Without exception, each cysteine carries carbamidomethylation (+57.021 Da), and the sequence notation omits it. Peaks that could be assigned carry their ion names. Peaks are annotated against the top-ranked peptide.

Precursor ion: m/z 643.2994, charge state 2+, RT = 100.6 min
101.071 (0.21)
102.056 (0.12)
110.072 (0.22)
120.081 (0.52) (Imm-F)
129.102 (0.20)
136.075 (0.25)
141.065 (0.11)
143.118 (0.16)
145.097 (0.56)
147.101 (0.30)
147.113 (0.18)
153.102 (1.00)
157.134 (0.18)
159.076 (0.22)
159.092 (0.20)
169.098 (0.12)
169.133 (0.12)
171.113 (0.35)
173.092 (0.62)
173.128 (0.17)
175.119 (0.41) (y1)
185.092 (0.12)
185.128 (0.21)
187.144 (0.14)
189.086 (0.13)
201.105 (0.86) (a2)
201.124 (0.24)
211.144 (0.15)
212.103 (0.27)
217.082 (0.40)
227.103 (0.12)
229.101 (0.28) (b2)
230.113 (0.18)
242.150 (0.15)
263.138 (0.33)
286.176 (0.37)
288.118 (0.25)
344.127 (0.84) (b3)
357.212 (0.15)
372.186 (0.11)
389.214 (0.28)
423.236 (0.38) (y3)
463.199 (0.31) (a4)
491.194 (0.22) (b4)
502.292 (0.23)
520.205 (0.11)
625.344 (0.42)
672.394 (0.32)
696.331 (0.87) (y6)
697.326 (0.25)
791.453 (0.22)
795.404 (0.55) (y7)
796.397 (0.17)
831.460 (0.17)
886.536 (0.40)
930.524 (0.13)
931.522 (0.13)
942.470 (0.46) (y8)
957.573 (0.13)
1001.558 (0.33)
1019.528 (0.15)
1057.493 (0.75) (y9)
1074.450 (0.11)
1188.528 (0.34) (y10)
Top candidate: PMDFVGTDTFR (99%)
Modifications: none; Chemical formula: C57H84N14O18S; Calculated mass: 1284.5809 Da; Matched intensity: 36%; Bond coverage: 7 of 10; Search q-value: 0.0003; Protein: Uncharacterized protein (CHLRE_17g732150v5, A8JFD9); Residues: 61-71; Precursor neutral mass: 1284.584 Da

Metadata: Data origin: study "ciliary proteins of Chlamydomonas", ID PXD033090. Material from Chlamydomonas reinhardtii was analysed. Recorded for this sample: strain: 21gr (CC-1690, mt+); genotype: wild type; material: cilia. For digestion, trypsin was used. Fragmentation by HCD; spectra measured on Q Exactive HF.